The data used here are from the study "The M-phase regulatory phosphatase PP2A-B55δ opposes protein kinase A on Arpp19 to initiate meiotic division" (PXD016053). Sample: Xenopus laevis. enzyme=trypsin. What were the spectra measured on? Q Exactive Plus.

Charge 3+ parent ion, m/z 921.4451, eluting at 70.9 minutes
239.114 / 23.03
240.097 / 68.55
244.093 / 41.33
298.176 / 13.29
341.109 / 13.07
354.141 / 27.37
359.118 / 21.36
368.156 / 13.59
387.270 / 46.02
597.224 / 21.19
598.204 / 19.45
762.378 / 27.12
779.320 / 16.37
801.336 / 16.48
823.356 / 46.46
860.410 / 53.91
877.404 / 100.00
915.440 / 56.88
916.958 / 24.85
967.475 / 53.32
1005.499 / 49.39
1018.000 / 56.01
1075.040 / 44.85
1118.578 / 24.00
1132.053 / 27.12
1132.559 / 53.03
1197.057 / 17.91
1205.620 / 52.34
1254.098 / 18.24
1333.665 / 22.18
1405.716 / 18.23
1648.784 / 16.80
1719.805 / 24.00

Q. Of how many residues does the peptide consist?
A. A total of 24 residues.

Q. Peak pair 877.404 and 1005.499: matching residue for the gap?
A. The spacing comes out at 128.095. That corresponds to lysine (K), residue mass 128.095.

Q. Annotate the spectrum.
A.
mz,ion
387.270,y3 +VLR
762.378,y6 +EMD
877.404,y7 +D
1005.499,y8 +K
1118.578,y9 +L
1205.620,y10 +S
1333.665,y11 +Q
1648.784,y14 +DEA
1719.805,y15 +A
860.410,y15^2
916.958,y16^2 +L
967.475,y17^2 +T
1018.000,y18^2 +T
1132.053,y20^2 +DL
239.114,b2-H2O
240.097,b2-NH3
354.141,b3-NH3
597.224,b5-H2O
598.204,b5-NH3
915.440,parent-H2O^3
244.093,internal NE
341.109,internal NED-H2O
359.118,internal NED
1132.559,y20^2+i

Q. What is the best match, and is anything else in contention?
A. QQNEDLTTLADEAQSLKDEMDVLR [confident]

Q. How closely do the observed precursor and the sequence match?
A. Referenced to the computed m/z of 921.4431, the error is +2.1 ppm.

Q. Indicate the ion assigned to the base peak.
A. The peak at m/z 877.404 belongs to y7, i.e. the last 7 residues (DEMDVLR), charge 1+.

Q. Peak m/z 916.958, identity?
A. The peak at m/z 916.958 is the ion y16^2, which here means the last 16 residues (LADEAQSLKDEMDVLR), charge 2+.

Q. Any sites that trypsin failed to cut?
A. Cleavage was missed after K17, for a total of 1.